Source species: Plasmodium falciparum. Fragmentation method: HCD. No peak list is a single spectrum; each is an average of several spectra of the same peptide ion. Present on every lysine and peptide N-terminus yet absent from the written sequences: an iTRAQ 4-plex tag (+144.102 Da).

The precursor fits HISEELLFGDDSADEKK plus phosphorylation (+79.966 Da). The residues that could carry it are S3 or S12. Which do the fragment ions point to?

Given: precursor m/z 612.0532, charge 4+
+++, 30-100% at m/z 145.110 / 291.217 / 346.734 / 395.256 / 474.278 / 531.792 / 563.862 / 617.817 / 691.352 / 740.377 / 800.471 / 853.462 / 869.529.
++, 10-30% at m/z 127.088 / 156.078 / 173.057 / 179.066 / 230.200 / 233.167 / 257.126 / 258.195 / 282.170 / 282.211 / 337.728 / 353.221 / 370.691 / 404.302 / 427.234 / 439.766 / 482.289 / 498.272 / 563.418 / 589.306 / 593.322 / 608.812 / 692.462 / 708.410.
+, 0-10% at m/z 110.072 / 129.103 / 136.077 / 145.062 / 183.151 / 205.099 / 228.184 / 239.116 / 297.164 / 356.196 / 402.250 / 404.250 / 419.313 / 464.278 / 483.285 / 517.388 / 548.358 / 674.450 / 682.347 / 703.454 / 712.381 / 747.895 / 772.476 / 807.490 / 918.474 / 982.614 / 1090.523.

S12 bears the modification, and the peptide is HISEELLFGDDS[Phospho]ADEKK. On the basis of b5(2+) at 370.691, b5 at 740.377 and b6 at 853.462, the site that fits is S12, not S3.

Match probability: 0.99
Assigned peaks:
ion	m/z
imm(H)	110.07
internal-GD-CO	145.06
tag ion	145.11
internal-GD	173.06
internal-FG	205.10
b1	282.17
y2(2+)	282.21
y1	291.22
b4-H2O(2+)	297.16
y3-H2O(2+)	337.73
y3(2+)	346.73
b5(2+)	370.69
b2	395.26
internal-EK	402.25
y4(2+)	404.25
b6(2+)	427.23
y5(2+)	439.77
b3-H2O	464.28
y6-H3PO4(2+)	474.28
b3	482.29
b3 iso1	483.29
y7-H3PO4(2+)	531.79
y2	563.42
y8-H3PO4(2+)	589.31
b4-H2O	593.32
y9-H3PO4(2+)	617.82
y3-H2O	674.45
y10-H3PO4(2+)	691.35
y3	692.46
a5	712.38
b5	740.38
y11-H3PO4(2+)	747.90
y4	807.49
b6	853.46